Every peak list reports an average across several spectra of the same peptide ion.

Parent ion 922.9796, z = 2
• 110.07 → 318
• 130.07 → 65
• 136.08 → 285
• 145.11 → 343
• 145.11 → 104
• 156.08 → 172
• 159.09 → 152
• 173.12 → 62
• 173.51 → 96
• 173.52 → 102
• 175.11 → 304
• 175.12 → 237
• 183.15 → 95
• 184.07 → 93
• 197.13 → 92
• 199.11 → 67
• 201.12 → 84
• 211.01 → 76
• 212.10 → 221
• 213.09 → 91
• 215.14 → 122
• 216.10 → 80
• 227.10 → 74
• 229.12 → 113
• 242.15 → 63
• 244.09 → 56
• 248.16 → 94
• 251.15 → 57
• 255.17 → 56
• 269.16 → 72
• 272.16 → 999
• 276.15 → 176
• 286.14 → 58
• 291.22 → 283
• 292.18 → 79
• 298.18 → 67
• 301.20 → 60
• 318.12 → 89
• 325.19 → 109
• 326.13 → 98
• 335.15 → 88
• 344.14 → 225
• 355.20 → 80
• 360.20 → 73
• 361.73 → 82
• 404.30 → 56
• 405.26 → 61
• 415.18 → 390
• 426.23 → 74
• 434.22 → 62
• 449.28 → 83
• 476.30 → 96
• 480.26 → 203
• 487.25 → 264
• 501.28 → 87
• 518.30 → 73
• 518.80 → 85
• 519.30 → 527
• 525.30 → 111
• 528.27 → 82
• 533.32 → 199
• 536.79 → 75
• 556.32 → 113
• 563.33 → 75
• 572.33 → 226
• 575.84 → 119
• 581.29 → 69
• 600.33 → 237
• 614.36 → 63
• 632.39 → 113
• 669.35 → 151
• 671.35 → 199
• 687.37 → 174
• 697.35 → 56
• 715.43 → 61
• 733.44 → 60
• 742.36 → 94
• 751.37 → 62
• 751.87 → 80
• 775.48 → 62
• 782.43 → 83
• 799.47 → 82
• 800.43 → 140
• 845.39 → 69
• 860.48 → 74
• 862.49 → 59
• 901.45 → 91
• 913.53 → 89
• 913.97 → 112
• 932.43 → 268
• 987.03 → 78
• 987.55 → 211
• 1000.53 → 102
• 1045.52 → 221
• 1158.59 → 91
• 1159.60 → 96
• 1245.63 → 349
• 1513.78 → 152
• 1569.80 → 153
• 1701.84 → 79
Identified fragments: y1 175.12 | y2 335.15 | y3 434.22 | y4 581.29 | y6 845.39 | y7 932.43 | y8 1045.52 | y9 1158.59 | y10 1245.63 | y14 1569.80 | b1 276.15 | b4 487.25 | b5 600.33 | b6 687.37 | b7 800.43 | b8 913.53 | y2-NH3 318.12 | y11-NH3 2+ 671.35 | b6-H2O 669.35 | b7-H2O 782.43 | a1 248.16 | a5 572.33 | parent-H2O 2+ 913.97 | GPG internal 212.10 | GPGL internal 325.19 | PGLS internal 355.20 | Imm-Y 136.08 | whole tag 145.11 | y9 isotope 1159.60
Matches:
1. (+144.10)-MGPGLSLISYTFVC(+57.02)R (prob. 99%)
Formula: C80[13C]3H133N20[15N]O22S2 | Explained intensity: 35% | Residues whose order the peaks leave open: G2-G4, Y10-T11

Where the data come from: Species sampled: Plasmodium falciparum. Method used for fragmentation: HCD.